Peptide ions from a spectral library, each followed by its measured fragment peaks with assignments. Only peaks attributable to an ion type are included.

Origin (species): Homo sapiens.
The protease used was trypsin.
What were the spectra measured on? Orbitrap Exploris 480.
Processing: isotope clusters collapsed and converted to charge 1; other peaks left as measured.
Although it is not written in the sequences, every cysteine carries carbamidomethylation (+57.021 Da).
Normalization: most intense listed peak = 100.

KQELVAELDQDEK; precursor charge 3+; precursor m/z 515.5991
120.08	56	b2-18^2
129.10	71	y1-18
147.11	58	y1
371.19	25	internal QEL
499.29	96	b4
598.36	90	b5
634.27	99	y5
669.39	57	b6
747.35	100	y6
798.43	42	b7
876.40	45	y7
947.43	24	y8
Probability: 0.99